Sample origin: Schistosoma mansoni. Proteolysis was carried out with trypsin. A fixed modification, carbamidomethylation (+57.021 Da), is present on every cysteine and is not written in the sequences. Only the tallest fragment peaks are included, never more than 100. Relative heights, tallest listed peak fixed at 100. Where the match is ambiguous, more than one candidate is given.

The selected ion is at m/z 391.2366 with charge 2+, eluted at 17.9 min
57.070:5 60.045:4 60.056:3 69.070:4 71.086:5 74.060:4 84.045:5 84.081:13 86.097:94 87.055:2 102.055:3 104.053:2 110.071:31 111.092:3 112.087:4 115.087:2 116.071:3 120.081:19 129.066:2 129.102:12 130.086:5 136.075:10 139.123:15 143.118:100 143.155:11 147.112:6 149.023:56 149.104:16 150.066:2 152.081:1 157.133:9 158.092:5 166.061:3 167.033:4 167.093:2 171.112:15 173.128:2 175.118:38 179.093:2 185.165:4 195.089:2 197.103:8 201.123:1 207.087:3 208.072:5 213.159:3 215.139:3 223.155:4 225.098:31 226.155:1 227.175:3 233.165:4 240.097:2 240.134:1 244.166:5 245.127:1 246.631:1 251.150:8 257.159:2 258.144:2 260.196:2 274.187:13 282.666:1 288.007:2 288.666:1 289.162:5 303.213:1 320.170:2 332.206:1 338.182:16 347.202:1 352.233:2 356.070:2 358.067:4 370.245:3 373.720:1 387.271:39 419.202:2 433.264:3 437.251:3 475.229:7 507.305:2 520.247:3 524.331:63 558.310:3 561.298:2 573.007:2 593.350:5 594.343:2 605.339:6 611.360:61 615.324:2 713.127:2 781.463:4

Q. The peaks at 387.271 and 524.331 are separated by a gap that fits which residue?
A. The gap is 137.060, which matches histidine (H), residue mass 137.059.

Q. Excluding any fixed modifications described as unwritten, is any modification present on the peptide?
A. None to report.

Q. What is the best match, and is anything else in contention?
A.
- GISHLVR - 99%

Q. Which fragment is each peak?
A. {"y1": 175.118, "y2": 274.187, "y3": 387.271, "y4": 524.331, "y5": 611.360, "b2": 171.112, "b3": 258.144, "y1-NH3": 158.092, "y2-NH3": 257.159, "y3-NH3": 370.245, "y4-NH3": 507.305, "y5-H2O": 593.350, "b3-H2O": 240.134, "a2": 143.118, "parent": 781.463, "int. IS-CO": 173.128, "int. LV-CO": 185.165, "int. SH-CO": 197.103, "int. IS": 201.123, "int. SH-H2O": 207.087, "int. LV": 213.159, "int. HL-CO": 223.155, "int. SH": 225.098, "int. HL": 251.150, "int. ISH-H2O": 320.170, "int. ISH": 338.182, "int. SHLV": 437.251, "Imm-S": 60.045, "Imm-L/I": 86.097, "Imm-H": 110.071, "Imm-R-NH3": 112.087}

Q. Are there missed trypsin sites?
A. It has none.

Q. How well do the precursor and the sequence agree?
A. The m/z should be 391.2376 in theory, so the error is -2.5 ppm.

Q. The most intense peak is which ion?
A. The peak at m/z 143.118 is assigned to a2, which represents the first 2 residues (GI), charge 1+, minus CO.